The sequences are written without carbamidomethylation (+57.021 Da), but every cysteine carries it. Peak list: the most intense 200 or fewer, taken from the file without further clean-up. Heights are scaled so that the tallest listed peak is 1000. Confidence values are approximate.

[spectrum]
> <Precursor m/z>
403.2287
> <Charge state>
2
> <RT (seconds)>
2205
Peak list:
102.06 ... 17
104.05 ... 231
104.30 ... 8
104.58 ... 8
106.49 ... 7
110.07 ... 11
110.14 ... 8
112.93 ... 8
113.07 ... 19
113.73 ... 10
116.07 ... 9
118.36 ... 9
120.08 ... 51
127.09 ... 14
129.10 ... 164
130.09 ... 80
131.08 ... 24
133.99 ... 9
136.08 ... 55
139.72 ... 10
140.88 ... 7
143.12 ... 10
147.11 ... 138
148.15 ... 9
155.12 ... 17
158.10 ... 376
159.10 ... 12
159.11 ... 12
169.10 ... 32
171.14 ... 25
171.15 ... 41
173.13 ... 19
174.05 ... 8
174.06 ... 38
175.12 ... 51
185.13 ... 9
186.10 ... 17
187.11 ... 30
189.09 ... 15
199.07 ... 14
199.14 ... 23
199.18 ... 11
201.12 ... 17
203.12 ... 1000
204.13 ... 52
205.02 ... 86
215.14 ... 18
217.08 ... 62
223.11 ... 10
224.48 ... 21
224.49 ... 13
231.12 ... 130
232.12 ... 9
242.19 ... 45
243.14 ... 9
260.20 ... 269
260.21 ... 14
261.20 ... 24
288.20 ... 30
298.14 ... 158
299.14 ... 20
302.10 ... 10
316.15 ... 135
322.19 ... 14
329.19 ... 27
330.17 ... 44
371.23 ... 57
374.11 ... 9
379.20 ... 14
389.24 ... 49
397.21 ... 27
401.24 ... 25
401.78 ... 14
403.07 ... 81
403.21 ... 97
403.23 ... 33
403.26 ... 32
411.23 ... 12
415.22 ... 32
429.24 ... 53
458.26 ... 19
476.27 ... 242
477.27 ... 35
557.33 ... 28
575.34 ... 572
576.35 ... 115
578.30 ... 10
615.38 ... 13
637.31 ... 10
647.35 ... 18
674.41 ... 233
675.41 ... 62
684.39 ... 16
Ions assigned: 102.06 immonium E; 104.05 immonium M; 129.10 y1-H2O; 130.09 y1-NH3; 147.11 y1; 159.11 internal-VS-CO; 169.10 internal-VS-H2O; 171.15 internal-VV-CO; 187.11 internal-VS; 189.09 internal-SE-CO; 199.07 internal-SE-H2O; 199.14 internal-VV; 203.12 a2; 204.13 a2 isotope; 215.14 internal-EL-CO; 217.08 internal-SE; 231.12 b2; 232.12 b2 isotope; 242.19 y2-H2O; 243.14 internal-EL; 260.20 y2; 261.20 y2 isotope; 298.14 internal-VSE-H2O; 299.14 internal-VSE-H2O isotope; 316.15 internal-VSE; 329.19 y6-NH3++; 330.17 internal-SEL; 371.23 y3-H2O; 389.24 y3; 403.23 parent++; 415.22 internal-VVSE; 429.24 internal-VSEL; 458.26 y4-H2O; 476.27 y4; 477.27 y4 isotope; 557.33 y5-H2O; 575.34 y5; 576.35 y5 isotope; 674.41 y6; 675.41 y6 isotope
Best match: MVVSELK (confidence 99%)
Modified residues: none
Mass error: +1.6 ppm
Explained intensity: 75%
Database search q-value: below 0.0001
Observed mass: 804.443 Da
Order taken from the database: none

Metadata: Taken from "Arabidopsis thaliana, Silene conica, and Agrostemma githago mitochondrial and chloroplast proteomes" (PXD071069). Protein digestion was performed with trypsin. Mass spectrometer Q Exactive HF, fragmentation HCD.